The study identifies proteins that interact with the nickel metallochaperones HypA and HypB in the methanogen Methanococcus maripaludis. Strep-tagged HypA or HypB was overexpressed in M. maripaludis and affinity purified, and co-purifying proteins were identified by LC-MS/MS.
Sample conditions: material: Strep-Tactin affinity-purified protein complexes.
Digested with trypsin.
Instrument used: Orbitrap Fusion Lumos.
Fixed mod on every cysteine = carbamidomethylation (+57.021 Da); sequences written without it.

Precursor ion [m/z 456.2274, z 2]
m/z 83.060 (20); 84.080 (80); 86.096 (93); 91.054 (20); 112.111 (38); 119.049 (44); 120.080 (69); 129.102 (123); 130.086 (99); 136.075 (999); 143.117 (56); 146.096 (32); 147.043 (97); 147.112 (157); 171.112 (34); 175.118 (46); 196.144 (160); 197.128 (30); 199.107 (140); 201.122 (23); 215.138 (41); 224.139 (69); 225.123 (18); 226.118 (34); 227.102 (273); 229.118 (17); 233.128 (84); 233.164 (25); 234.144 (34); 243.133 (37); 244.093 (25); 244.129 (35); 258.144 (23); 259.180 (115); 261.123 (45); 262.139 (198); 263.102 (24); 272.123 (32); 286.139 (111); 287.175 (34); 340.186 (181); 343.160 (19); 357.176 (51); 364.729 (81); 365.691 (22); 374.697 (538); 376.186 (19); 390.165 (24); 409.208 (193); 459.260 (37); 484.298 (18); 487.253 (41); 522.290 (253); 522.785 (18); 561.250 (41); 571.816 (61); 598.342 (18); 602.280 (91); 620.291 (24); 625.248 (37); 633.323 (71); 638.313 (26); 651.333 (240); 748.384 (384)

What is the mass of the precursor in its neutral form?
The value is 910.440 Da, the product of (m/z − 1.00728) and 2.

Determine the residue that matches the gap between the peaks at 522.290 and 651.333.
Spacing 129.043 -> glutamate (E), residue mass 129.043.

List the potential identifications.
YPELFDK [0.99]

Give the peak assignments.
84.080 → imm K-NH3
86.096 → imm L/I
120.080 → imm F
129.102 → y1-H2O
130.086 → y1-NH3
136.075 → imm Y
147.112 → y1
199.107 → int(PE-CO)
215.138 → int(EL-CO)
225.123 → int(EL-H2O)
227.102 → int(PE)
233.128 → a2
243.133 → int(EL)
244.129 → y2-H2O
261.123 → b2
262.139 → y2
263.102 → int(FD)
340.186 → int(PEL)
365.691 → y6-H2O 2+
374.697 → y6 2+
376.186 → int(LFD)
390.165 → b3
409.208 → y3
487.253 → int(PELF)
522.290 → y4
602.280 → int(PELFD)
633.323 → y5-H2O
651.333 → y5
748.384 → y6

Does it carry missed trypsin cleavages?
None present.

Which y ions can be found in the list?
y1, y2, y3, y4, y5 and y6.